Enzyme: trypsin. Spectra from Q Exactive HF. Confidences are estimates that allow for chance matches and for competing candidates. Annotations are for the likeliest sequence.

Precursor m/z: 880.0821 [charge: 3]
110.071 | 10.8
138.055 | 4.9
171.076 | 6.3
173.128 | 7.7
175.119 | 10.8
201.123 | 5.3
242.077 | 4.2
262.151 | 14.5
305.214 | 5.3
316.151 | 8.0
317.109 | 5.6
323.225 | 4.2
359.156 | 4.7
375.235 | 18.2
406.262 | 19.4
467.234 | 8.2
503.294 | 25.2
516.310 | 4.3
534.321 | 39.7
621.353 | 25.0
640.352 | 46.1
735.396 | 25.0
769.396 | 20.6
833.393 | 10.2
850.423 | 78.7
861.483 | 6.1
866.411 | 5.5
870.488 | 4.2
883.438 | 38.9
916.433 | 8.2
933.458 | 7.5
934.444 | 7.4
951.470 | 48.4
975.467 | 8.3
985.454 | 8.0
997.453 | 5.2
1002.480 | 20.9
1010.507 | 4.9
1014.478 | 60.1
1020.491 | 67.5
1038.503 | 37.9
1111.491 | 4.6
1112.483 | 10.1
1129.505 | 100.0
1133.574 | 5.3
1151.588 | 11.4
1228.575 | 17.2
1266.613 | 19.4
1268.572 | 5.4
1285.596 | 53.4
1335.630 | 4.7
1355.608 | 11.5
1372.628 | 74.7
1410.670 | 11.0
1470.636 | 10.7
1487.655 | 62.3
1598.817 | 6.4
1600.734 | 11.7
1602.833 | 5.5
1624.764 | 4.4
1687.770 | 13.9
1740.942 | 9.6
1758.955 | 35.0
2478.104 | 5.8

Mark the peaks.
175.119 [y1 +R], 262.151 [y2 +S], 375.235 [y3 +L], 503.294 [y4 +Q], 640.352 [y5 +H], 769.396 [y6 +E], 883.438 [y7 +N], 1014.478 [y8 +M], 1129.505 [y9 +D], 1228.575 [y10 +V], 1285.596 [y11 +G], 1372.628 [y12 +S], 1487.655 [y13 +D], 1600.734 [y14 +L], 1687.770 [y15 +S], 406.262 [b1 +(+304.21)-T], 534.321 [b2 +Q], 621.353 [b3 +S], 735.396 [b4 +N], 850.423 [b5 +D], 951.470 [b6 +T], 1038.503 [b7 +S], 1151.588 [b8 +L], 1266.613 [b9 +D], 1410.670 [b11 +SG], 1624.764 [b13 +VD], 866.411 [y7-NH3], 997.453 [y8-NH3], 1111.491 [y9-H2O], 1112.483 [y9-NH3], 1268.572 [y11-NH3], 1355.608 [y12-NH3], 1470.636 [y13-NH3], 516.310 [b2-H2O], 833.393 [b5-NH3], 933.458 [b6-H2O], 934.444 [b6-NH3], 1020.491 [b7-H2O], 1133.574 [b8-H2O], 1335.630 [b10-H2O], 1010.507 [a7], 173.128 [internal SL-CO], 201.123 [internal SL], 316.151 [internal SLD], 317.109 [internal SND], 359.156 [internal DSGV], 110.071 [imm. H], 305.214 [intact tag]

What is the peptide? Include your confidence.
(+304.21)-TQSNDTSLDSGVDMNEHQLSR (99%)

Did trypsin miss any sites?
Zero.